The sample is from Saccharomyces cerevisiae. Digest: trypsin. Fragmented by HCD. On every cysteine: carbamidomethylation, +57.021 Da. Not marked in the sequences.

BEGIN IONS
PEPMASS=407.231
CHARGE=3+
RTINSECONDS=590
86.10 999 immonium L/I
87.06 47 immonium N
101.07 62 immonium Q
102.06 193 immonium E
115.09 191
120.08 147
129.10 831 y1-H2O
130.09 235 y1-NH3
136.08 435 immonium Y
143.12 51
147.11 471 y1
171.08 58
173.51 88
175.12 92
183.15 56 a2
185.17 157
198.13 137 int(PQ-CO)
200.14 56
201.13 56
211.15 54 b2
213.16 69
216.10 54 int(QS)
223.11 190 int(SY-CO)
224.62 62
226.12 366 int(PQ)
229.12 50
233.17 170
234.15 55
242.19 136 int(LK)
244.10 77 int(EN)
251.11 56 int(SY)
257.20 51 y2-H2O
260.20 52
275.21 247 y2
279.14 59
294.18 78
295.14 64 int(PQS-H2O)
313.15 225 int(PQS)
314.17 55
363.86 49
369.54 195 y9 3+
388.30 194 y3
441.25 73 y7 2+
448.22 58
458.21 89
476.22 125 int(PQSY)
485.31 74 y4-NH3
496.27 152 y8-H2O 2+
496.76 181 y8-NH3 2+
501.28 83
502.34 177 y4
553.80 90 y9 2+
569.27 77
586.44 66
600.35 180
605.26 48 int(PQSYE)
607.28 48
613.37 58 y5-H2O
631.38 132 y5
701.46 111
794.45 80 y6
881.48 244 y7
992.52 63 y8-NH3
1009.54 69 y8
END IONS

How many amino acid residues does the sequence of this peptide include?
The peptide has 10 residues.

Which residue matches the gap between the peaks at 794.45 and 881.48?
The observed gap, 87.03, agrees with the residue mass of serine (S), 87.03.

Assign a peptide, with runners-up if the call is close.
* IPQSYENLKK | high